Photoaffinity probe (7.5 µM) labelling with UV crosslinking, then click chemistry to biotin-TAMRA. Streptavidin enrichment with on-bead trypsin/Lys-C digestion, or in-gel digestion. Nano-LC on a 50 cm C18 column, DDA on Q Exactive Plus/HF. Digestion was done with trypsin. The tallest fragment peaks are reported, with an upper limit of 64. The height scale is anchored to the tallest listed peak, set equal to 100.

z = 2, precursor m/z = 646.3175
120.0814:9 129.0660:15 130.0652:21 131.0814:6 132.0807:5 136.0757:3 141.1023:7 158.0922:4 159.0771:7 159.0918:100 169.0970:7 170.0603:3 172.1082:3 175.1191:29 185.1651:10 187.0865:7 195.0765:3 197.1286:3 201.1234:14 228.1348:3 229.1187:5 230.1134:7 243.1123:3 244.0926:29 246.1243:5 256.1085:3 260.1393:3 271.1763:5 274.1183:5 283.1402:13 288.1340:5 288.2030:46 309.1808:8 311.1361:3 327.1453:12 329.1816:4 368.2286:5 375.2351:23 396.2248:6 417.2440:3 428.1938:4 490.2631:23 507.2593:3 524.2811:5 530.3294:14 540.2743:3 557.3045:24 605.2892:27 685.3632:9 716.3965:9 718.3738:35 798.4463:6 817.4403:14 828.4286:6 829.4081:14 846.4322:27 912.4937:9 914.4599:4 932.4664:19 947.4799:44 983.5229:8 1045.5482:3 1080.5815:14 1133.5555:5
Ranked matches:
- ASWTQIDDSIR: 0.99
PTMs: none | Theoretical neutral mass: 1290.6204 Da | Mass error: +0.0 ppm | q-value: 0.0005 | Protein match: Importin N-terminal domain-containing protein (PTSG_11556, F2TVP9) | Organism: Salpingoeca rosetta
Annotated peaks:
131.0814: a2
158.0922: y1-NH3
159.0771: b2
159.0918: imm. W
175.1191: y1
201.1234: internal-SI
229.1187: internal-ID
230.1134: internal-TQ
246.1243: internal-SW-CO
256.1085: internal-SW-H2O
260.1393: internal-WT-CO
271.1763: y2-NH3
274.1183: internal-SW
288.1340: internal-WT
288.2030: y2
327.1453: b3-H2O
375.2351: y3
428.1938: b4-H2O
490.2631: y4
605.2892: y5
718.3738: y6
828.4286: y7-H2O
829.4081: y7-NH3
846.4322: y7
947.4799: y8
1133.5555: y9
Probable co-eluting peptide: GADLDTADIEIR, charge 2, m/z 644.82; its peaks: b2 129.0660, b3 244.0926, y3 417.2440, y4 530.3294, y6 716.3965, y7 817.4403, y8 932.4664, y9 1045.5482